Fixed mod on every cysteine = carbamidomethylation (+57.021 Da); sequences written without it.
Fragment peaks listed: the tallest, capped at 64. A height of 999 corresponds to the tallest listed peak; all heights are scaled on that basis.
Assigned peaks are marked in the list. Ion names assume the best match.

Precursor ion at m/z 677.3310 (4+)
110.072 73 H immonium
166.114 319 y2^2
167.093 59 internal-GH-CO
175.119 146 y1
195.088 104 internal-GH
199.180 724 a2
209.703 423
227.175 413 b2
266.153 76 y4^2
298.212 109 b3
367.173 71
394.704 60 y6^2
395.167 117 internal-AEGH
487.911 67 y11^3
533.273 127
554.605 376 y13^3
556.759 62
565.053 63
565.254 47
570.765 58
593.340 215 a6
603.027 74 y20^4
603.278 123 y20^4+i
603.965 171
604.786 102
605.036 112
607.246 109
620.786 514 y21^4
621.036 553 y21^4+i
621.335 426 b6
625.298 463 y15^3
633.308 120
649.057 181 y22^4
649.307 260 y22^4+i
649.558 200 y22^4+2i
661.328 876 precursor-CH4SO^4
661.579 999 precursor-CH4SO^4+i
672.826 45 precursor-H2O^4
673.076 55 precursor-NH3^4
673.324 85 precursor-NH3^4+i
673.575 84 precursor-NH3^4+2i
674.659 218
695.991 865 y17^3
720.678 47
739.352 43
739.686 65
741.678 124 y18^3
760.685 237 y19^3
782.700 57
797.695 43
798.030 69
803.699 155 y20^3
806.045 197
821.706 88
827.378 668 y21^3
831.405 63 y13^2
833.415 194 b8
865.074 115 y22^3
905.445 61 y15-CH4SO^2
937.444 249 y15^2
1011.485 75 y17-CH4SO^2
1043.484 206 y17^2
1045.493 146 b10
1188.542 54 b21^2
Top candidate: LLAEGHPDPDAELQRM(ox)EQEAERR, probability 0.99
Modified residues: oxidation on M16
Taxon: Homo sapiens
Precursor neutral mass: 2705.295 Da
Order not shown by the fragments: P7-D8, P9-D10, A11-E12, L13-E17, Q18-E19, A20-E21

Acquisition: Sample origin: Homo sapiens. Sample details: strain: U2OS; material: cells; extract: SUMO-modified peptides enriched; method: Q Exactive HF, fractionated; fraction: fraction 2. Digestion enzyme: trypsin. Fragmentation was done with HCD.